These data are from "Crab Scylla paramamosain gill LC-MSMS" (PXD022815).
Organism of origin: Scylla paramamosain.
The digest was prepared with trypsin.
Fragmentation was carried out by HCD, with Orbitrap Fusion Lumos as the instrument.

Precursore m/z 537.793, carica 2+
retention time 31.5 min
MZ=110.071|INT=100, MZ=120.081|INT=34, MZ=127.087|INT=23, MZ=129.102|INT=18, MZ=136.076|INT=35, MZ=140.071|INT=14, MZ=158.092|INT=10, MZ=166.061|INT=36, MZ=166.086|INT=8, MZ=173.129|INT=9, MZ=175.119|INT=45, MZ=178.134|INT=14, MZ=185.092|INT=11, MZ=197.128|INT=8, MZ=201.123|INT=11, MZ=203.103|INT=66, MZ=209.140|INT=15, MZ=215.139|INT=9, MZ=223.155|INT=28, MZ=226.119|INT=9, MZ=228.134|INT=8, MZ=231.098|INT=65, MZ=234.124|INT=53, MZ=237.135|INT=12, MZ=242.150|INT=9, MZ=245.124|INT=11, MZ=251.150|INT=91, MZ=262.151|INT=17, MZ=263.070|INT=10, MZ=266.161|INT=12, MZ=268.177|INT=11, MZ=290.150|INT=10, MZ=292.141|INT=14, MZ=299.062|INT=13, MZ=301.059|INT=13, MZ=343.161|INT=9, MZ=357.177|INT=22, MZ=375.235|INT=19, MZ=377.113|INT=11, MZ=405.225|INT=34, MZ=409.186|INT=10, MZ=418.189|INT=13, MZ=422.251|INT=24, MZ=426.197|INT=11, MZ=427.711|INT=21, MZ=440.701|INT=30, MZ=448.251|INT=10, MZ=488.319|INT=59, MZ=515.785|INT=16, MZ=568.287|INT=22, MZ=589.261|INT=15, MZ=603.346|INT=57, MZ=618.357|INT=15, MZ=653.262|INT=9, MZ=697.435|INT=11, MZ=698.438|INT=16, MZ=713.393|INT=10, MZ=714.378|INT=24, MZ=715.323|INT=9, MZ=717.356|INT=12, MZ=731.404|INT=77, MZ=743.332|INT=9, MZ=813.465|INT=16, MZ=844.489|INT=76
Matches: {"TEIQDIISR": "99%"}
PTMs: none
Formula: C45H79N13O17
Matched intensity: 37%
Bonds covered: 7 of 8
Measured neutral mass: 1073.571 Da
Cleavage: one end was not made by the enzyme
Assigned peaks: 175.119: y1+, 262.151: y2+, 375.235: y3+, 488.319: y4+, 603.346: y5+, 731.404: y6+, 844.489: y7+, 231.098: b2+, 158.092: y1-NH3+, 245.124: y2-NH3+, 713.393: y6-H2O+, 714.378: y6-NH3+, 203.103: a2+, 357.177: internal IQD